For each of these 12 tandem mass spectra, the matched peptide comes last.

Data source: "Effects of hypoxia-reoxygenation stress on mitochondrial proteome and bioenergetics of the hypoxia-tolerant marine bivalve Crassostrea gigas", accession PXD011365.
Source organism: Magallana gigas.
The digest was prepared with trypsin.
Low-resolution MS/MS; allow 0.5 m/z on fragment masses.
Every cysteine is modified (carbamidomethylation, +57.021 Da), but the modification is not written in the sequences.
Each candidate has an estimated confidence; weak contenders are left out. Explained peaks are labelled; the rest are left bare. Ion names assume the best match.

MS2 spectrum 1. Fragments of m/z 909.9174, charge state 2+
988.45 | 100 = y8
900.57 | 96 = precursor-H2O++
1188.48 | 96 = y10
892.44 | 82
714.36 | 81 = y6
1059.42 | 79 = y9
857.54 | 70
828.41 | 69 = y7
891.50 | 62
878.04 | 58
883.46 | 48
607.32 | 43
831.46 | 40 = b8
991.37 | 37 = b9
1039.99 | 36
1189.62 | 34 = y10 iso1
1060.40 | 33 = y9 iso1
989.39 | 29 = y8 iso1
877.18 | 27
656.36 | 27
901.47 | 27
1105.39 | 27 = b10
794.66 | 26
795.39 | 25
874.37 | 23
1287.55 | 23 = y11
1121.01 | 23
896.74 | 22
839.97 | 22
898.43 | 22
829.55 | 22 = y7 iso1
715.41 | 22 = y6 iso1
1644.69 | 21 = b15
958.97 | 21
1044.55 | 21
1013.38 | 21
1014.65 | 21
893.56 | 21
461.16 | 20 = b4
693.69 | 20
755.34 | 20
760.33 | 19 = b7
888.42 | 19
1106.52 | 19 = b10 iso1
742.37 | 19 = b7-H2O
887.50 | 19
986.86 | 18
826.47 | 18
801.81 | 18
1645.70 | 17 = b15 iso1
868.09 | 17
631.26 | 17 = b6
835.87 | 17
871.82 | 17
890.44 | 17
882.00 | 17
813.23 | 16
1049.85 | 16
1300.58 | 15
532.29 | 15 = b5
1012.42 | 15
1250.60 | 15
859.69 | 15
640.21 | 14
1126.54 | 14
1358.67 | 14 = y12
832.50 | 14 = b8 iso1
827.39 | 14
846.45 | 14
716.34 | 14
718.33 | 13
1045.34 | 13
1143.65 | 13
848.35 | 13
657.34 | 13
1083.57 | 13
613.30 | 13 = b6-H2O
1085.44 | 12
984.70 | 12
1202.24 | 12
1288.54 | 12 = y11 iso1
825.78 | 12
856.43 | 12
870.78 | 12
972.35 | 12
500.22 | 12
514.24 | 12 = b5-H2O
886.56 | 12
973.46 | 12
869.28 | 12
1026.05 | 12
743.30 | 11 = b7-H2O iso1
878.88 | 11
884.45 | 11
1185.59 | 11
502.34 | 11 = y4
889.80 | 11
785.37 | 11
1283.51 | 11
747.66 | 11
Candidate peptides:
#1 MVTEAVEACNPDEVVR - 0.99
Mass error: -4.7 ppm | Backbone bonds with an ion: 9 of 15

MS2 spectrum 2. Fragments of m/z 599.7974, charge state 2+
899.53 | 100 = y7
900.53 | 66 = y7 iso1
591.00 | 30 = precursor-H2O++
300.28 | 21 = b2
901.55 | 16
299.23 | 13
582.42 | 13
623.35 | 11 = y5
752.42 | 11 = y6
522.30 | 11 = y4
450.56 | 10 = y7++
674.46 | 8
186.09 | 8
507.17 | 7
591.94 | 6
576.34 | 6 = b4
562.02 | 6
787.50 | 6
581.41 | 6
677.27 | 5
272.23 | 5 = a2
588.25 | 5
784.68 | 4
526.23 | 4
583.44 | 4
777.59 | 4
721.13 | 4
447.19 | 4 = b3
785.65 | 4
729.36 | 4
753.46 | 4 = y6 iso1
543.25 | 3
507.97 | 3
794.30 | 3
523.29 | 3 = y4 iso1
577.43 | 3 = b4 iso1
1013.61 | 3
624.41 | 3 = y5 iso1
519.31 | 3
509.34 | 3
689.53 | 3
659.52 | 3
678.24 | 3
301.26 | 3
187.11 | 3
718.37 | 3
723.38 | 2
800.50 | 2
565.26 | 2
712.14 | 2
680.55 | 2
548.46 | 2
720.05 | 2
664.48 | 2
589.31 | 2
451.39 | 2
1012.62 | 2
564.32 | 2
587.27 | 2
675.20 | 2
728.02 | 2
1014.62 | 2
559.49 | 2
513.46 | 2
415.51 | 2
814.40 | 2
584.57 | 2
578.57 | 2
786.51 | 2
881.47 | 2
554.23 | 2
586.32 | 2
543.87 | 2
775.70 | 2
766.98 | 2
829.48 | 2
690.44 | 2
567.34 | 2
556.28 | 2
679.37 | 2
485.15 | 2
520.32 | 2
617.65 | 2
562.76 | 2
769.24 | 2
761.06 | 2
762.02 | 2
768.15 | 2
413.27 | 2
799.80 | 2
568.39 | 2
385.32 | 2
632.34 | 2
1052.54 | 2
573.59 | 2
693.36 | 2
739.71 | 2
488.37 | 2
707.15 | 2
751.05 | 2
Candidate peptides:
#1 IWFETPSYR - 0.98
Mass error: -1.3 ppm | Backbone bonds with an ion: 4 of 8

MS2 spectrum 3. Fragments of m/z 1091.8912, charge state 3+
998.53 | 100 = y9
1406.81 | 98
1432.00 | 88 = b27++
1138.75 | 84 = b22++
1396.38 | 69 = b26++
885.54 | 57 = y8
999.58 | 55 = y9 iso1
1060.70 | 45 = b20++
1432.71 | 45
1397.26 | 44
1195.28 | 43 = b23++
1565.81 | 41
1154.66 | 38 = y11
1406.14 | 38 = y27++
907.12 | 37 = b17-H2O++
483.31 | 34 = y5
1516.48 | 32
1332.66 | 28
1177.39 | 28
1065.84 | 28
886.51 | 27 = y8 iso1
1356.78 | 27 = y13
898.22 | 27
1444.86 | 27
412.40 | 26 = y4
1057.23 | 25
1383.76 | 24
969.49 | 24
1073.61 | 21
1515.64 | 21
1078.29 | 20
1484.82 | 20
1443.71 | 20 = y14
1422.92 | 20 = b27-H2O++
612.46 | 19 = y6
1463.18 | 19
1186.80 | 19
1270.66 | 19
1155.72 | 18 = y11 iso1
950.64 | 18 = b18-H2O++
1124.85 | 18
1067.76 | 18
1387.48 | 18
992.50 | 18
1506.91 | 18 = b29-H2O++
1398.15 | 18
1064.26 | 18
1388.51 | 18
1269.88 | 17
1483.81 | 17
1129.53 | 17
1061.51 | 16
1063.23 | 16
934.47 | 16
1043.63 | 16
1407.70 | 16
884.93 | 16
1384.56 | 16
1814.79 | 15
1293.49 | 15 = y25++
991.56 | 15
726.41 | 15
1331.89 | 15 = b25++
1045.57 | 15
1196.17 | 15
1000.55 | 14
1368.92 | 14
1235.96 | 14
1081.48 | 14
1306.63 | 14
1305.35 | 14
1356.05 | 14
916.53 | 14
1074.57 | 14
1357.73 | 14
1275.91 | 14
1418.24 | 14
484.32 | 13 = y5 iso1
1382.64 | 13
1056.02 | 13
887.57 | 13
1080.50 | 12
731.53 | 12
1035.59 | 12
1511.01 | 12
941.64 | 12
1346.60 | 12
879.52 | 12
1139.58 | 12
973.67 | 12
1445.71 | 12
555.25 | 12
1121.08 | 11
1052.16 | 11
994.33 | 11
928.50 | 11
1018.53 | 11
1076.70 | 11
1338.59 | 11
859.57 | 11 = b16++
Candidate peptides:
#1 SYVLPENVDPSKLTSSLSSDGVLCIEAPAPK - 0.99
Mass error: +1.0 ppm | Backbone bonds with an ion: 11 of 30

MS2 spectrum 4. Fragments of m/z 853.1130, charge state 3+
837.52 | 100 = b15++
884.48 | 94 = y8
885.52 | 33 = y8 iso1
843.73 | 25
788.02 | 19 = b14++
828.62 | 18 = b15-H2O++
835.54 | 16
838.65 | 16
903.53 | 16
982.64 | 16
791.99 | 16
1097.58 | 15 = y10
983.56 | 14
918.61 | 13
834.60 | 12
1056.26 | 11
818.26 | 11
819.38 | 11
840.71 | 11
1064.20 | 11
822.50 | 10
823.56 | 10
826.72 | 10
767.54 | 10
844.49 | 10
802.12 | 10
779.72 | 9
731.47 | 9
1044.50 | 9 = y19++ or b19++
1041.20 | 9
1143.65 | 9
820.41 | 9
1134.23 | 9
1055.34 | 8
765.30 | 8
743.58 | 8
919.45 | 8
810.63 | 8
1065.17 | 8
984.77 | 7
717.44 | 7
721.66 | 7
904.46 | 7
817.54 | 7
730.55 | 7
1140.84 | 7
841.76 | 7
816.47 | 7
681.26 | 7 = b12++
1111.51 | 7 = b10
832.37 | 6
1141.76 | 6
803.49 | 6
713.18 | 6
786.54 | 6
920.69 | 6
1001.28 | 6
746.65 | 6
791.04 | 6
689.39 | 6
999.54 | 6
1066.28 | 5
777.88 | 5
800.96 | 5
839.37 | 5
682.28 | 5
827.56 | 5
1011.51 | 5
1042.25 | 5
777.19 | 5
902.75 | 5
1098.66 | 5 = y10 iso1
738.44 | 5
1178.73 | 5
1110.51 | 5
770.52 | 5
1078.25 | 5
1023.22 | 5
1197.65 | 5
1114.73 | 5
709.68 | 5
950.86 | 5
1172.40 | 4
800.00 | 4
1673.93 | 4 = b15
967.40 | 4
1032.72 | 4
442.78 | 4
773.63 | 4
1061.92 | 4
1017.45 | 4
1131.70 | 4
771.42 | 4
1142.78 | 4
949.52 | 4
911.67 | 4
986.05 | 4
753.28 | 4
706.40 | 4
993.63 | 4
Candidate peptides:
#1 LKVECPDPTASYVNVPETSPLLK - 0.90
Mass error: +1.0 ppm | Backbone bonds with an ion: 5 of 22

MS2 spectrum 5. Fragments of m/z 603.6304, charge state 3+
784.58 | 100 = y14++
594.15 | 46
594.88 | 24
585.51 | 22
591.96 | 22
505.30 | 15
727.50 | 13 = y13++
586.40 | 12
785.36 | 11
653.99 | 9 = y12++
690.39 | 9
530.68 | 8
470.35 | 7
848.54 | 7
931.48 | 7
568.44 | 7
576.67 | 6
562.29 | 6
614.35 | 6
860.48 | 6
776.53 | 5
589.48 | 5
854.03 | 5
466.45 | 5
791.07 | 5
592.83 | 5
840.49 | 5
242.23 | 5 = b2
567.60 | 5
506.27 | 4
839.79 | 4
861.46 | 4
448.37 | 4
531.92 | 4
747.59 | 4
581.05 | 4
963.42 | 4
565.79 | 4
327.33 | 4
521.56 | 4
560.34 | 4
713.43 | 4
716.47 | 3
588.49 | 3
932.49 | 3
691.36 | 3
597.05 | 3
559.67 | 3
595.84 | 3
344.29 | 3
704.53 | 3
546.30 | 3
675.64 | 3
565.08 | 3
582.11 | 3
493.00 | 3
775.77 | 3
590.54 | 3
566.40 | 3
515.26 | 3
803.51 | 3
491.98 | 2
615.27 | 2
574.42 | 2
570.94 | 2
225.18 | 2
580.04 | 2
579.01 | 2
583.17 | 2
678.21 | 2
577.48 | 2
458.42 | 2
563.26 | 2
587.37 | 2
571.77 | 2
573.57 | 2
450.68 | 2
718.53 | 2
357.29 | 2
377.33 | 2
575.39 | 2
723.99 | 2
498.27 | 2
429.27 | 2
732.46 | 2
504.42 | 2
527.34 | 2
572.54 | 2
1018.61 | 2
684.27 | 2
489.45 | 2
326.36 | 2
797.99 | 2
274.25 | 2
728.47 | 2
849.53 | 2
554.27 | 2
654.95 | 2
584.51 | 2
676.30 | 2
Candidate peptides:
#1 IQNFEDNSVDKSAVSR - 0.90
Mass error: -0.4 ppm | Backbone bonds with an ion: 3 of 15

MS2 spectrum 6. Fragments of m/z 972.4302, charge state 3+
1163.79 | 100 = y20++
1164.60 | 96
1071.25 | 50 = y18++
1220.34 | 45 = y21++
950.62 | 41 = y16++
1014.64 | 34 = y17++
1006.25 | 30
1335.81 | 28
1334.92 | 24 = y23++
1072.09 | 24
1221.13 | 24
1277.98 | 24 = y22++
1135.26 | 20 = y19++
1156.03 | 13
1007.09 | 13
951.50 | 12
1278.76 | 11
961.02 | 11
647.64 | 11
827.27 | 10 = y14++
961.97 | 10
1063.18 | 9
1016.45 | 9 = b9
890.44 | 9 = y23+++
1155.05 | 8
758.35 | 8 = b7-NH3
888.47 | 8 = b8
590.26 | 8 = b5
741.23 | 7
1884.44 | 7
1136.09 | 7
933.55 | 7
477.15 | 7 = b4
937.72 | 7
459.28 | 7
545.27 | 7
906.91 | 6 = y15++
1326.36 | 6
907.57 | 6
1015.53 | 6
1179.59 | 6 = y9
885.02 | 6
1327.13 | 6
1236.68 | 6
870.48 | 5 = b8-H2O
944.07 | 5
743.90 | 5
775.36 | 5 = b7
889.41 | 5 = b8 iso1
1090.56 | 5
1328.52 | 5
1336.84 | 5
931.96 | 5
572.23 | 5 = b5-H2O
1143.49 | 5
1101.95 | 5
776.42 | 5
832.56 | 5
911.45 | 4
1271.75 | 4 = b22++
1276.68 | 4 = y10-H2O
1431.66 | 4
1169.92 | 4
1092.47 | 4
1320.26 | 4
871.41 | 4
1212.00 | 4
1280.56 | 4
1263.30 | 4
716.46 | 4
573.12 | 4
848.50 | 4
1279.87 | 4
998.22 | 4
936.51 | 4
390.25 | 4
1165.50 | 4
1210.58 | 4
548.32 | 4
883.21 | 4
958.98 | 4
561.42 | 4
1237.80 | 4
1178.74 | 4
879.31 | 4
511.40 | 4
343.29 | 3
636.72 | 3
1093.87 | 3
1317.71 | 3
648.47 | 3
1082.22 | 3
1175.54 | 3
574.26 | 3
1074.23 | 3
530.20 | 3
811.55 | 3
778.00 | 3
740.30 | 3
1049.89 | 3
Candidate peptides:
#1 SCNDLGQLQSCTAADDFVYHCVLNK - 0.99
Mass error: +0.1 ppm | Backbone bonds with an ion: 12 of 24

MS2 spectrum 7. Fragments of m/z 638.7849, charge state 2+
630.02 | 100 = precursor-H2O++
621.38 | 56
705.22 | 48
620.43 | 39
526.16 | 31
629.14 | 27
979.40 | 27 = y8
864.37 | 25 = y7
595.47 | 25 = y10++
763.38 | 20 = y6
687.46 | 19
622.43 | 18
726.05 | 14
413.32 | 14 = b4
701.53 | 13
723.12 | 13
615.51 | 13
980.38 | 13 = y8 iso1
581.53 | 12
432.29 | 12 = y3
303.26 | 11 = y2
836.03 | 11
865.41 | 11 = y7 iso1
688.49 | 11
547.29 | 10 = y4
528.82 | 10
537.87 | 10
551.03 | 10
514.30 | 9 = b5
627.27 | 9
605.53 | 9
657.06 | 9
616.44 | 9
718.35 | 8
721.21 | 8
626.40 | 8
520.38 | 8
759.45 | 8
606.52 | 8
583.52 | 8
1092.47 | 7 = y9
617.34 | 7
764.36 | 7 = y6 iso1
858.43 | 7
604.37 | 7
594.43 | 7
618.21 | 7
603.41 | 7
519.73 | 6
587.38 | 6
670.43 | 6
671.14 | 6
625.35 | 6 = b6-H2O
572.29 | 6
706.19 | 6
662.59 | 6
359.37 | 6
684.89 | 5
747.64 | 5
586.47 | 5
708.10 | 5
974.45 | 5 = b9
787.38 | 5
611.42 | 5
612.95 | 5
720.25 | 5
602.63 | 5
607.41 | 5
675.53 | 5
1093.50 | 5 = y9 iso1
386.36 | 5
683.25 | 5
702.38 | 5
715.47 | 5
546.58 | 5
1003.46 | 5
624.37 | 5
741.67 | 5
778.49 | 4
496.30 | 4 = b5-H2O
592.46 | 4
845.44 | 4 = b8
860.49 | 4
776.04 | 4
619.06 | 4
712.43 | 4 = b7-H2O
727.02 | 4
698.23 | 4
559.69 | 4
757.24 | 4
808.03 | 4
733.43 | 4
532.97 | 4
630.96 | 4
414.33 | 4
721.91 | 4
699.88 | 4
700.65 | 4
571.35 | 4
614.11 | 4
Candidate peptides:
#1 SPLDTESDEQR - 0.99
Mass error: -2.1 ppm | Backbone bonds with an ion: 8 of 10

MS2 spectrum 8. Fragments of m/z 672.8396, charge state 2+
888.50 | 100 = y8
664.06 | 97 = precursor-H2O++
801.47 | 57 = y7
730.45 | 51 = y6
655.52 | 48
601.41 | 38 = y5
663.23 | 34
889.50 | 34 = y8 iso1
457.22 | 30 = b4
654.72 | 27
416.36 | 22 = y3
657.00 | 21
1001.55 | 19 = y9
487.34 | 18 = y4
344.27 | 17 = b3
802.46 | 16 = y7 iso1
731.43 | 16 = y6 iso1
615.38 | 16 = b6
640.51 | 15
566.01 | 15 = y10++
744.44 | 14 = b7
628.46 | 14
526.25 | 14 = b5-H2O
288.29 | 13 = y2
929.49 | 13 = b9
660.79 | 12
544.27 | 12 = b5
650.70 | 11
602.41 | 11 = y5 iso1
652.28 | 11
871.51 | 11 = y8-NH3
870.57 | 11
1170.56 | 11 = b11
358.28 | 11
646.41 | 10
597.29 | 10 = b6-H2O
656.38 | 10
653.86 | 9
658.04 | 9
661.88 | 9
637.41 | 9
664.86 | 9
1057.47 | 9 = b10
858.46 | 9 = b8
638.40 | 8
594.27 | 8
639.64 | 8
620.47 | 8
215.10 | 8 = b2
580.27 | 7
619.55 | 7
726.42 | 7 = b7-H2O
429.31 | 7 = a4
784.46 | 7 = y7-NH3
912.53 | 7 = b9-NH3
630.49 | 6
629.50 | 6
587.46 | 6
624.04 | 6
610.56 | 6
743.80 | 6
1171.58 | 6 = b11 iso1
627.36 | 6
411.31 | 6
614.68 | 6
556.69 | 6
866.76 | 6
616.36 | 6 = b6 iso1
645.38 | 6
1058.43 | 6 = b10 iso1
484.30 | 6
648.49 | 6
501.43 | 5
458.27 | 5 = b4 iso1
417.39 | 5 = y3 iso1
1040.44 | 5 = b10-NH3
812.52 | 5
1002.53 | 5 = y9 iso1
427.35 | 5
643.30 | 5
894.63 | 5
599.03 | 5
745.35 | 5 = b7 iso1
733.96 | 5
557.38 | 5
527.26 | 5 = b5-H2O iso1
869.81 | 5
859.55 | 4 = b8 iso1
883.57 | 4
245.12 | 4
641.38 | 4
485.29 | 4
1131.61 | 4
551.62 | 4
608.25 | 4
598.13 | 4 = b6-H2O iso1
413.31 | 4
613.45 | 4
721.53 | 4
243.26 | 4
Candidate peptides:
#1 VDELSAENAQLR - 0.99
Mass error: -2.6 ppm | Backbone bonds with an ion: 10 of 11 | Taxon: Magallana gigas

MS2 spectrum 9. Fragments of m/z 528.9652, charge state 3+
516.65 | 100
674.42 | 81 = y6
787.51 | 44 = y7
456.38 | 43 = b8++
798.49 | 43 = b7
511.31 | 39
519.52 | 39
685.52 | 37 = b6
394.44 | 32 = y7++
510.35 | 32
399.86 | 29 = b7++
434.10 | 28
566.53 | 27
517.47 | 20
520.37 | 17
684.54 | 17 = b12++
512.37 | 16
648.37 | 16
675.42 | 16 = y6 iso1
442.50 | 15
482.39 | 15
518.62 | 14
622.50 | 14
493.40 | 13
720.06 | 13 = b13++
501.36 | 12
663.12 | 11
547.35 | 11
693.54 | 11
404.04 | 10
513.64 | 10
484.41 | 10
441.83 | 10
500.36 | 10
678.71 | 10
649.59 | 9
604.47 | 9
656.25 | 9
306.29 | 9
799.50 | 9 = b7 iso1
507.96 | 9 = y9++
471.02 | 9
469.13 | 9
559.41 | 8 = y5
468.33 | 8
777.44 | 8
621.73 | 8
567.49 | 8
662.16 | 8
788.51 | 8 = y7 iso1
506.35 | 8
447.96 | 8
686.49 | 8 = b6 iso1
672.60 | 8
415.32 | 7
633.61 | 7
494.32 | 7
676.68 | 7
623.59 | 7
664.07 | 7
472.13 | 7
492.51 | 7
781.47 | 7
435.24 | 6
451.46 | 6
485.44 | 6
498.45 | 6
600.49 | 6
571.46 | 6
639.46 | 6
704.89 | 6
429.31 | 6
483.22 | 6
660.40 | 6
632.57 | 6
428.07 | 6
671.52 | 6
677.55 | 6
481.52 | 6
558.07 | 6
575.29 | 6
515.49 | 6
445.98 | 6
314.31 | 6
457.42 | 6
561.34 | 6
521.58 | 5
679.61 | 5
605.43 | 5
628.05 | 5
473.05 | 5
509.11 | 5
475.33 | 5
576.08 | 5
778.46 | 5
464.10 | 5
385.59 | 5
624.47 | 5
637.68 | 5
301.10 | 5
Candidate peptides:
#1 IQLSENLIDDILAK - 0.99
Mass error: -2.1 ppm | Backbone bonds with an ion: 7 of 13

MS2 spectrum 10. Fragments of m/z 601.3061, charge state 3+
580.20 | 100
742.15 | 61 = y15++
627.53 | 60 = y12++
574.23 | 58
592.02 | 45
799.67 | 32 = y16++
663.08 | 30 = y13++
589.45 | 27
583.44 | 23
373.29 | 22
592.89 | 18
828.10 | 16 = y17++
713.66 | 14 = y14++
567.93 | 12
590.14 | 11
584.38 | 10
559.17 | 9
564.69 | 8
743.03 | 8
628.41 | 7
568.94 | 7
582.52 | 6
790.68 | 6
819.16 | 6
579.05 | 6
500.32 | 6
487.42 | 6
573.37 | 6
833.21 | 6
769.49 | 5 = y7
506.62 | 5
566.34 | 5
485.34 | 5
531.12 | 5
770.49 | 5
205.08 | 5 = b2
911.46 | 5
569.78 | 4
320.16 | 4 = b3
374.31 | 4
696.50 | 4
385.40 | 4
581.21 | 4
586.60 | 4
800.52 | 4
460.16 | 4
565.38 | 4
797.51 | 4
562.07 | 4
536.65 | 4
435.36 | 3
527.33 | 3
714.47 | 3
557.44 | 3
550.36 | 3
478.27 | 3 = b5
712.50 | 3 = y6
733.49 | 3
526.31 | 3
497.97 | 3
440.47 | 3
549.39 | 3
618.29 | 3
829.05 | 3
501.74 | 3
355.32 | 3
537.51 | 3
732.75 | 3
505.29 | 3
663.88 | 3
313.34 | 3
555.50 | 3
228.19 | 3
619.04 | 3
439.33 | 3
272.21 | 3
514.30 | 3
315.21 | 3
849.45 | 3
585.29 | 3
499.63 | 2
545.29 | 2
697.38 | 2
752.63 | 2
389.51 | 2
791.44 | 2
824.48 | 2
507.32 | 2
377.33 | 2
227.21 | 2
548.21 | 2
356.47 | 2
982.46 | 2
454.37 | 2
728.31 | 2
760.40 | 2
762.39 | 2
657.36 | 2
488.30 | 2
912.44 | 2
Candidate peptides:
#1 M[Oxidation]GDGTAPGTTQGPLINKK - 0.99
Mass error: -4.2 ppm | Backbone bonds with an ion: 8 of 17

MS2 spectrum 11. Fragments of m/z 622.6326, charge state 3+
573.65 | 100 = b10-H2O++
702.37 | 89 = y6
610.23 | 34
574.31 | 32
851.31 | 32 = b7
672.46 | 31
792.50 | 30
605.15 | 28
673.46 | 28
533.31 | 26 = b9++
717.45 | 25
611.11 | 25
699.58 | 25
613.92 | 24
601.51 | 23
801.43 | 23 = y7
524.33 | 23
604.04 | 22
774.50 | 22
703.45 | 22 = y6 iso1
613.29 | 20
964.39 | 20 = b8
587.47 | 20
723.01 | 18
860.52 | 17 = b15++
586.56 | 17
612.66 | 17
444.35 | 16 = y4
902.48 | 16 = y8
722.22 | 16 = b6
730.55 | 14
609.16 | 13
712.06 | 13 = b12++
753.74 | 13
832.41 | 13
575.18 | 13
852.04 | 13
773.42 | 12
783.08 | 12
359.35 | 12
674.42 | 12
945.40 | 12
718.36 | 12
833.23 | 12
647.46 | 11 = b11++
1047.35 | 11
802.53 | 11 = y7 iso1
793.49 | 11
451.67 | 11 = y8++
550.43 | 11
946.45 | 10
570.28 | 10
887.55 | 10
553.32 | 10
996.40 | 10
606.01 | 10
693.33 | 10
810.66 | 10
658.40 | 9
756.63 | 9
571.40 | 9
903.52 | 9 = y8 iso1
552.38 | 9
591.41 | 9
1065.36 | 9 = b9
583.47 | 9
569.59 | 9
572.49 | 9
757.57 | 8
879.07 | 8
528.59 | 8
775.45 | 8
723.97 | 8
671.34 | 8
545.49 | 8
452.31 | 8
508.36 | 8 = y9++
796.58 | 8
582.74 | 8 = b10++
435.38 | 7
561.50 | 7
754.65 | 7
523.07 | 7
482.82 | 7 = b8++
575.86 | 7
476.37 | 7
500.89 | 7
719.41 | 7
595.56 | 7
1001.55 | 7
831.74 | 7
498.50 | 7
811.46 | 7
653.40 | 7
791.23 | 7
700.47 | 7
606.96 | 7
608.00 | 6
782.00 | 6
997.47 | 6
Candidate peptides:
#1 WAEDGYEITVEEPTVK - 0.90
Mass error: +1.6 ppm | Backbone bonds with an ion: 8 of 15

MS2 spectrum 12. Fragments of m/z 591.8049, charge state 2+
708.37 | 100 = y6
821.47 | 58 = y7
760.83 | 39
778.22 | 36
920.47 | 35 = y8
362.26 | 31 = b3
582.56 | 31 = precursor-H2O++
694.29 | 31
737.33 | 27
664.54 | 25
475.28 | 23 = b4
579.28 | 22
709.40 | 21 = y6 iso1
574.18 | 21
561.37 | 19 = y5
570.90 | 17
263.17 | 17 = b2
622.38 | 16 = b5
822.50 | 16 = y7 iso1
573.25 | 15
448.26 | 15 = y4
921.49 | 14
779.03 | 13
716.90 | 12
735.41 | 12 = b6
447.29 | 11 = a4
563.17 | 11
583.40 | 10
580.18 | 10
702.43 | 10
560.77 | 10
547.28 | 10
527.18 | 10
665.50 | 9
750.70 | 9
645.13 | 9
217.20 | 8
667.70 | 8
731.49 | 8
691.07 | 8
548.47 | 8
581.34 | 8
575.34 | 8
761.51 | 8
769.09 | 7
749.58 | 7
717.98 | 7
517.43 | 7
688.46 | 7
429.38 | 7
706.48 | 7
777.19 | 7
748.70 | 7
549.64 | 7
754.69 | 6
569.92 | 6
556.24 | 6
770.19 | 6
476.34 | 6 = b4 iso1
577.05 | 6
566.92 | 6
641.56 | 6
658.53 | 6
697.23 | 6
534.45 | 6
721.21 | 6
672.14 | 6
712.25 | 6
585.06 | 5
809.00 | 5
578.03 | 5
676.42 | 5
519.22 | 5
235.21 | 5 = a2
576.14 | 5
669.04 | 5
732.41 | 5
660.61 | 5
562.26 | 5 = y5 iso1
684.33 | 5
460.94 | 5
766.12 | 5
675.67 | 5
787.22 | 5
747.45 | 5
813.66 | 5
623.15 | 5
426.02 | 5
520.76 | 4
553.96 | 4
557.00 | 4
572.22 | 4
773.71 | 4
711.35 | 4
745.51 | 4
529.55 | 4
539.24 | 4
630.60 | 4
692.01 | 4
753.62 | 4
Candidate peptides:
#1 FDVIFIDADK - 0.99
Mass error: -1.3 ppm | Backbone bonds with an ion: 5 of 9